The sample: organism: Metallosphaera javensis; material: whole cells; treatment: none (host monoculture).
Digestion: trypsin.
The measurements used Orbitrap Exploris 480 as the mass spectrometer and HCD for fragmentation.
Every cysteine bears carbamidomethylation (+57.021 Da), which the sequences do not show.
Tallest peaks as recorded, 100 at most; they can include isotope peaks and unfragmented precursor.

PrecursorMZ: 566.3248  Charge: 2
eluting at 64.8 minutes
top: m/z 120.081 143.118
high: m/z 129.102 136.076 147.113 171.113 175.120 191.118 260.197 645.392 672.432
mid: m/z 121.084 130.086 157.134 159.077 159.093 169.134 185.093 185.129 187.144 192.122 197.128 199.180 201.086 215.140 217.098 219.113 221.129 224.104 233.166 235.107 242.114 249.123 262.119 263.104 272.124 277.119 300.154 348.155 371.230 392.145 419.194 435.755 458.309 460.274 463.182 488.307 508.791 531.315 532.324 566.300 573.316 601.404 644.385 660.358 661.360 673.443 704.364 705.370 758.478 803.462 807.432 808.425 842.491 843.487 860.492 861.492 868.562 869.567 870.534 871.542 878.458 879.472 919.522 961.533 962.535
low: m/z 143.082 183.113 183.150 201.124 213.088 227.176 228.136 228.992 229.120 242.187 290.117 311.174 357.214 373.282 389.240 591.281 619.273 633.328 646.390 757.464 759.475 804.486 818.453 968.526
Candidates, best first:
- GITGMALDILK	99%
Modifications: none; Chemical formula: C50H90N12O15S; Calculated mass: 1130.6369 Da; Intensity explained: 30%; Bonds covered: 9 of 10; Measured neutral mass: 1130.635 Da; Residues whose order the peaks leave open: G1-I2
Identified fragments:
129.102,y1-H2O
130.086,y1-NH3
143.118,a2
147.113,y1
171.113,b2
260.197,y2
290.117,internal-TGM
300.154,internal-ALD
311.174,b4-H2O
373.282,y3
488.307,y4
601.404,y5
672.432,y6
803.462,y7
842.491,y8-H2O
843.487,y8-H2O 13C
860.492,y8
861.492,y8 13C
961.533,y9
962.535,y9 13C
Looks chimeric with: LKDFEAIAFEAAELK (3+, m/z 565.64): b2 242.187, b3 357.214, y3 389.240, y4 460.274, y5 531.315, b5 633.328, y6 660.358, b6 704.364, y8 878.458